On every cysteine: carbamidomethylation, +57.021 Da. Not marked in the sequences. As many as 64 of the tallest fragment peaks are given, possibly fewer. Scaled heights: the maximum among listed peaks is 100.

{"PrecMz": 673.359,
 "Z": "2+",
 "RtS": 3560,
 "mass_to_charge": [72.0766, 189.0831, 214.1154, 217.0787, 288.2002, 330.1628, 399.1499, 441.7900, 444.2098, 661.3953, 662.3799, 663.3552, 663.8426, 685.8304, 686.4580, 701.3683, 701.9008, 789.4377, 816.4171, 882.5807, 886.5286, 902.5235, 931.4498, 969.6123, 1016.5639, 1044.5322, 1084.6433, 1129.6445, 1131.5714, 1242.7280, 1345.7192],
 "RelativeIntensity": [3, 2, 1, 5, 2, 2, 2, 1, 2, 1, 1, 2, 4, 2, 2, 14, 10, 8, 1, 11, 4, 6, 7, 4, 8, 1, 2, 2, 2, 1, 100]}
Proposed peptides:
#1 SELNLEADLITK (0.90)
Formula: C58H100N14O22
Monoisotopic mass: 1344.7137 Da
Cleavages seen: 4 of 11
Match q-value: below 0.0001
Order not fixed by the main ion series: S1-E2, E6-K12
Identified fragments: 789.44: y7; 902.52: y8; 1016.56: y9; 1129.64: y10; 217.08: b2; 330.16: b3; 444.21: b4; 1345.72: precursor

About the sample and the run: Sample: Cuniculiplasma divulgatum. The sample: strain: S5 (JCM 30642T); material: cells; medium: modified DSMZ medium 88. Digestion protease: trypsin.